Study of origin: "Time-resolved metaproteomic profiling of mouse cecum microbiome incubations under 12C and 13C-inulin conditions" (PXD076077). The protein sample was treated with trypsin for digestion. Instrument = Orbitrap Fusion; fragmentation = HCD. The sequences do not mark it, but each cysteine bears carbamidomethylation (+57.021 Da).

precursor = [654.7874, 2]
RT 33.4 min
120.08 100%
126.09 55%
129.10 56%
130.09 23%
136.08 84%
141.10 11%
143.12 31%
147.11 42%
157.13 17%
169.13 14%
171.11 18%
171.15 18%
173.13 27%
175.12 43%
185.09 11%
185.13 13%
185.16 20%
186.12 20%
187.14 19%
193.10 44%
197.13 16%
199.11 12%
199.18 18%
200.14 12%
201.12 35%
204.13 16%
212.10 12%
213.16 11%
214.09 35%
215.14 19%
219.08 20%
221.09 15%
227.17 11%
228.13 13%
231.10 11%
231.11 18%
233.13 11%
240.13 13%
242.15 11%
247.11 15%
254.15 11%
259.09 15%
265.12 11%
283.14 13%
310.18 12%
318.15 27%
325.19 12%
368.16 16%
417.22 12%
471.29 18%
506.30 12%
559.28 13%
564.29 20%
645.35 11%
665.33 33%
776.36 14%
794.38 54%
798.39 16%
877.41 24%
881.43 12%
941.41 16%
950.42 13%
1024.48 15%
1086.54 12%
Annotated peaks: y1 +R = 175.12, y3 +NQ = 417.22, y4 +F = 564.29, y5 +T = 665.33, y6 +E = 794.38, y7 +M(ox) = 941.41, b2 +GY = 221.09, b3 +F = 368.16, y6-H2O = 776.36, y7-CH4SO = 877.41, y8-CH4SO = 1024.48, a2 = 193.10, imm F = 120.08, imm Y = 136.08
Likeliest peptide: GYFM(ox)ETFNQR (99%)
Mods: oxidation on M4
Calculated monoisotopic mass: 1307.5605 Da
Precursor mass error: -0.2 ppm
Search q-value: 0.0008
Residues whose order the peaks leave open: G1-Y2, N8-Q9